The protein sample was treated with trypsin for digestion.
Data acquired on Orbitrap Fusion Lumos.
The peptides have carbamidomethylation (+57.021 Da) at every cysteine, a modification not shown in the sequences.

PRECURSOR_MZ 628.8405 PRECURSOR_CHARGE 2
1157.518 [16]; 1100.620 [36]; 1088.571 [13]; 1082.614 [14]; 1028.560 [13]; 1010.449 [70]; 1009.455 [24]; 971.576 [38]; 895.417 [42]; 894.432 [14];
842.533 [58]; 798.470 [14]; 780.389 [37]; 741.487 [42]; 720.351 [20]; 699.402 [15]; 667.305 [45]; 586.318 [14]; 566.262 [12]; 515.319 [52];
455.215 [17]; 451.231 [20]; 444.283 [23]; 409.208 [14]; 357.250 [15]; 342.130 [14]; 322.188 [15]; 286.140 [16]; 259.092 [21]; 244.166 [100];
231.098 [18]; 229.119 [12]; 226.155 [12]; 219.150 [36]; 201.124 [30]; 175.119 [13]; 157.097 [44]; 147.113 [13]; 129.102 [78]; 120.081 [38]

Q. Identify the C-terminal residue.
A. K, lysine.

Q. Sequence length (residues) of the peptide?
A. Its length is 12 residues.

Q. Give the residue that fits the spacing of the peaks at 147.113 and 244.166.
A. The interval measures 97.053 and matches proline (P), residue mass 97.053.

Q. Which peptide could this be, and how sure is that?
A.
- DITEVIAEAAPK [0.99]

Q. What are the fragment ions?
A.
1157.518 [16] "unknown"; 1100.620 [36] "unknown"; 1088.571 [13] "unknown"; 1082.614 [14] "unknown"; 1028.560 [13] "y10"; 1010.449 [70] "unknown"; 1009.455 [24] "unknown"; 971.576 [38] "unknown"; 895.417 [42] "unknown"; 894.432 [14] "unknown";
842.533 [58] "unknown"; 798.470 [14] "y8"; 780.389 [37] "unknown"; 741.487 [42] "unknown"; 720.351 [20] "unknown"; 699.402 [15] "y7"; 667.305 [45] "unknown"; 586.318 [14] "y6"; 566.262 [12] "unknown"; 515.319 [52] "unknown";
455.215 [17] "unknown"; 451.231 [20] "unknown"; 444.283 [23] "unknown"; 409.208 [14] "unknown"; 357.250 [15] "unknown"; 342.130 [14] "unknown"; 322.188 [15] "unknown"; 286.140 [16] "unknown"; 259.092 [21] "unknown"; 244.166 [100] "y2";
231.098 [18] "unknown"; 229.119 [12] "b2"; 226.155 [12] "y2-H2O"; 219.150 [36] "unknown"; 201.124 [30] "a2"; 175.119 [13] "unknown"; 157.097 [44] "unknown"; 147.113 [13] "y1"; 129.102 [78] "y1-H2O"; 120.081 [38] "unknown"
Further peaks fit a co-eluting peptide: GVEETIIASLPK, 2+, precursor 628.86. Ions: b2 157.097, b3 286.140, y3 357.250, y4 444.283, y5 515.319, y7 741.487, y8 842.533, y9 971.576, y10 1100.620